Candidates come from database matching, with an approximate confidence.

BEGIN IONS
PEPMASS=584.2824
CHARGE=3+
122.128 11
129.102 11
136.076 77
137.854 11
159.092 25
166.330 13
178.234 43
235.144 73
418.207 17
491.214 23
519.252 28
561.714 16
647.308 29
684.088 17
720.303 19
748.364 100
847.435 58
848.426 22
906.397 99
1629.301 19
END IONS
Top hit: QVNYNDGIVTQTENR (confidence 90%)
Mods: none | Elemental formula: C72H115N23O28 | Theoretical neutral mass: 1749.8282 Da | Share of listed intensity explained: 44% | Bond coverage: 5 of 14 | From protein: Chromodomain-helicase-DNA-binding protein Mi-2 homolog isoform X1 (LOC113504594, A0A7E5WPT3) | Species: Trichoplusia ni | Residues the ladder does not order: Q1-I8, E13-R15
Annotation: immonium Y 136.076; y3 418.207; y4 519.252; y5 647.308; y6 748.364; y7 847.435

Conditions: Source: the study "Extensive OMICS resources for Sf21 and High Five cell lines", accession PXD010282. The study covers Spodoptera frugiperda and Trichoplusia ni. Conditions of this sample: strain: High Five; material: cells; extract: tryptic peptides, high pH reversed-phase prefractionated; method: MaxQuant Andromeda peak list, HCD FTMS. Proteins were cut into peptides with trypsin. Fragment m/z values are singly charged equivalents where a charge could be assigned, and as recorded otherwise.